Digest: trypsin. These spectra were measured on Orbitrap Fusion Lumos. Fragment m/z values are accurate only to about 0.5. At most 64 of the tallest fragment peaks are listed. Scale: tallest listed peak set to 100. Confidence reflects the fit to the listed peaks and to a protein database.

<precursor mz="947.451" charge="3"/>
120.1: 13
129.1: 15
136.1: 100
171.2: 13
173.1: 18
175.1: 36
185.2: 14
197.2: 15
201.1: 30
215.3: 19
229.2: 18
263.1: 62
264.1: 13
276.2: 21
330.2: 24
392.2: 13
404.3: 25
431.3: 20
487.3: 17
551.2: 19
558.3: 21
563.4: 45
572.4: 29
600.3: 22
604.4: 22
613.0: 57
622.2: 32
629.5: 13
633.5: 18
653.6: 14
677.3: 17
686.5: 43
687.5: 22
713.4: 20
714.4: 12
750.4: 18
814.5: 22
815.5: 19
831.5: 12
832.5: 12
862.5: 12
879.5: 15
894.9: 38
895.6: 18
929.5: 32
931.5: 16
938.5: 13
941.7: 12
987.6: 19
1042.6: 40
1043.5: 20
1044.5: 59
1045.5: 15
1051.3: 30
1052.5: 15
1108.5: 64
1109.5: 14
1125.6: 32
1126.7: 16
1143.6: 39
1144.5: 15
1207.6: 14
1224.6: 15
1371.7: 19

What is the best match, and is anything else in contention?
DYLAHLTDITVEYVVGGDEQAM[+15.9949]QTR
Probability: 0.99

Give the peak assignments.
136.1 Y immonium, 175.1 y_1, 276.2 y_2, 392.2 b_3, 404.3 y_3, 551.2 y_4, 572.4 b_10(2+) or a_5, 600.3 b_5, 622.2 b_11(2+) or y_5, 686.5 b_12(2+), 713.4 b_6, 714.4 b_6 13C, 750.4 y_6, 814.5 b_7, 879.5 y_7, 895.6 b_16(2+), 929.5 b_8, 941.7 precursor-H2O(3+), 1042.6 b_9, 1043.5 b_9 13C, 1051.3 y_9, 1052.5 y_9 13C, 1108.5 y_10, 1109.5 y_10 13C, 1125.6 b_10-H2O, 1126.7 b_10-H2O 13C, 1143.6 b_10, 1144.5 b_10 13C, 1207.6 y_11, 1371.7 b_12

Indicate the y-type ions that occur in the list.
y1, y2, y3, y4, y6, y7, y9, y10 and y11.

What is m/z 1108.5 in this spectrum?
The ion y_10 accounts for m/z 1108.5: the last 10 residues (GGDEQAMQTR), charge 1+.

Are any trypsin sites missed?
Zero missed sites.